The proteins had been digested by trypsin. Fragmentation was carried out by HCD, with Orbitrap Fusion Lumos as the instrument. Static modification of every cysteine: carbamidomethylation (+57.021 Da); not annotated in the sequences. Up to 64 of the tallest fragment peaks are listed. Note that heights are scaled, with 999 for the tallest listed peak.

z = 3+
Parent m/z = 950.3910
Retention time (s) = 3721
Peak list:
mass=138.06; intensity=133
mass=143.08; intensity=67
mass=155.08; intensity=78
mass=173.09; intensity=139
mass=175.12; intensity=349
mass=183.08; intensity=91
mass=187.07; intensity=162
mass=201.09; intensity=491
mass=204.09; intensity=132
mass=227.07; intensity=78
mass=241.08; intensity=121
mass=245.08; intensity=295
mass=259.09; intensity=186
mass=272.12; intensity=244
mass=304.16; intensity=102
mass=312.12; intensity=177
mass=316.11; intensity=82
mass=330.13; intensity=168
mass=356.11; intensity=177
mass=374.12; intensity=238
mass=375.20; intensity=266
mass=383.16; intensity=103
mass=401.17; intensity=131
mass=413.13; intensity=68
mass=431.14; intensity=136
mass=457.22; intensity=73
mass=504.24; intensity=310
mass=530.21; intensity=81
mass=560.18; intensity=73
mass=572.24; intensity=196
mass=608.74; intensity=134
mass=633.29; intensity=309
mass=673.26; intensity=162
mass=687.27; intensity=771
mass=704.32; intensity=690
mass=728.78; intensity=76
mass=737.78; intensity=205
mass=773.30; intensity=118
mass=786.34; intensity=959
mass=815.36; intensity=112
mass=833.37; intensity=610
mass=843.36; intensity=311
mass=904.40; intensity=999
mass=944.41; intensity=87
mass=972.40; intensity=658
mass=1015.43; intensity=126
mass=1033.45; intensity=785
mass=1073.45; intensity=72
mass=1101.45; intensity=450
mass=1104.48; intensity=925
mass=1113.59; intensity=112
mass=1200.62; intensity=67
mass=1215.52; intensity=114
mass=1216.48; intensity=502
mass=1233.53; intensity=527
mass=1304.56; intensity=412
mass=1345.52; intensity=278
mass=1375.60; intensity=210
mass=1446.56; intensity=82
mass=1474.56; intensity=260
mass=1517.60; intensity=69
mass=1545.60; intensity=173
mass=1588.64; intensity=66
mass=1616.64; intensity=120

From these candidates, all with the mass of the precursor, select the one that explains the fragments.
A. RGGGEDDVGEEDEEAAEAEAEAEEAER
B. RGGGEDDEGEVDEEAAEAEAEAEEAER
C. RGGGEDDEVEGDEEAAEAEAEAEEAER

Answer: A
Matched b and y ion counts: 29 for A, 26 for B and 26 for C.

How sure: 99%
What each peak is: 175.12 = y1; 304.16 = y2; 375.20 = y3; 504.24 = y4; 633.29 = y5; 704.32 = y6; 833.37 = y7; 904.40 = y8; 1033.45 = y9; 1104.48 = y10; 1233.53 = y11; 1304.56 = y12; 1375.60 = y13; 457.22 = b5; 572.24 = b6; 687.27 = b7; 786.34 = b8; 843.36 = b9; 972.40 = b10; 1101.45 = b11; 1216.48 = b12; 608.74 = b12(2+); 1345.52 = b13; 673.26 = b13(2+); 1474.56 = b14; 737.78 = b14(2+); 1545.60 = b15; 773.30 = b15(2+); 1616.64 = b16; 815.36 = y7-18; 1015.43 = y9-18; 1215.52 = y11-18; 728.78 = b14-18(2+); 944.41 = a10; 1073.45 = a11; 1446.56 = a14; 1517.60 = a15; 1588.64 = a16; 143.08 = int AA; 173.09 = int EA-28; 183.08 = int EA-18; 187.07 = int GE; 201.09 = int EA; 227.07 = int ED-18; 241.08 = int EE-18; 245.08 = int ED; 259.09 = int EE; 272.12 = int DVG; 316.11 = int GEE; 330.13 = int DDV; 356.11 = int EED-18; 374.12 = int EED; 401.17 = int DVGE; 431.14 = int GEED